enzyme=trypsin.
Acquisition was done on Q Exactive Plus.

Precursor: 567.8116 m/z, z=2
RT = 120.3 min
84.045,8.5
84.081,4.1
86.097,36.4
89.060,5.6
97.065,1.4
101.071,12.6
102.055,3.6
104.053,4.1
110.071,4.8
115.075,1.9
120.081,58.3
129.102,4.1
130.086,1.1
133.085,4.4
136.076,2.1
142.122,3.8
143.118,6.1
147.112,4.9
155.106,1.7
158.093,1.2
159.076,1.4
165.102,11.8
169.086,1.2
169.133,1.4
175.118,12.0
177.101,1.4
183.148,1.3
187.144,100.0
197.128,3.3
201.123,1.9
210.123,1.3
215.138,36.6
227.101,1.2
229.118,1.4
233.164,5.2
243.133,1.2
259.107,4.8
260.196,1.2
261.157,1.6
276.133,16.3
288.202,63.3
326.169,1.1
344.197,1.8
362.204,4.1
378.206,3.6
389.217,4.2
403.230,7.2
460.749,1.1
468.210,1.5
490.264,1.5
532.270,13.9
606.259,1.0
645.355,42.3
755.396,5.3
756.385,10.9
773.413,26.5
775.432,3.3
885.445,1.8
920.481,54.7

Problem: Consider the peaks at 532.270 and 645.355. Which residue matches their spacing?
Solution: The residue mass of leucine or isoleucine (L/I) is 113.084, which matches the gap of 113.085.

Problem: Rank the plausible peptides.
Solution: TLFQLEDLR - confident, 99%

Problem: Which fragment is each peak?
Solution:
  84.045 imm. E-H2O
  86.097 imm. L/I
  101.071 imm. Q
  102.055 imm. E
  120.081 imm. F
  158.093 y1-NH3
  175.118 y1
  187.144 a2
  197.128 b2-H2O
  201.123 int(DL-CO)
  215.138 b2
  229.118 int(DL)
  233.164 int(LF-CO)
  243.133 int(LE)
  261.157 int(LF)
  276.133 int(FQ)
  288.202 y2
  344.197 b3-H2O
  362.204 b3
  378.206 y6-H2O^2
  389.217 int(LFQ)
  403.230 y3
  490.264 b4
  532.270 y4
  645.355 y5
  755.396 y6-H2O
  756.385 y6-NH3
  773.413 y6
  920.481 y7

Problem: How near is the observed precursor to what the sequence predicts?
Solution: The mass error is +0.5 ppm, as the calculated m/z is 567.8113.

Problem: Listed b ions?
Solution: b2, b3 and b4.

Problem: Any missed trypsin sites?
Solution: None.